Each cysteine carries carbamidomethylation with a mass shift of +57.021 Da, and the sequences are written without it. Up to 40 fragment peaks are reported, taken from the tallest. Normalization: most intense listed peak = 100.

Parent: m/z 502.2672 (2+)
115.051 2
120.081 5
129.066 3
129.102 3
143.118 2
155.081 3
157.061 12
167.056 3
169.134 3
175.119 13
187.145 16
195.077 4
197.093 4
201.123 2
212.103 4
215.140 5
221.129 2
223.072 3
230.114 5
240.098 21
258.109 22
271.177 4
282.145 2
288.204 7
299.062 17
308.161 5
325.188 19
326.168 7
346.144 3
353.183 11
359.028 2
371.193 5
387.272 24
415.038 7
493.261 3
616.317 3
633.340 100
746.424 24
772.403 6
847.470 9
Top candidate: (+42.01)-NTLMDVLR (confidence 99%)
Modified residues: acetylation on the N-terminus
Formula: C42H74N12O14S
Calculated mass: 1002.5168 Da
Precursor error: +3.0 ppm
Intensity explained: 73%
Organism: Homo sapiens
Precursor neutral mass: 1002.520 Da
Residues the ladder does not order: M4-D5
Assignments: 175.12 (y1), 288.20 (y2), 387.27 (y3), 633.34 (y5), 746.42 (y6), 847.47 (y7), 157.06 (b1), 258.11 (b2), 371.19 (b3), 271.18 (y2-NH3), 616.32 (y5-NH3), 240.10 (b2-H2O), 353.18 (b3-H2O), 129.07 (a1), 230.11 (a2), 493.26 (p-H2O^2), 187.15 (int TL-CO), 215.14 (int TL), 346.14 (int MDV)

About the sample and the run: The sample analysed here came from Homo sapiens. Fragmentation by HCD.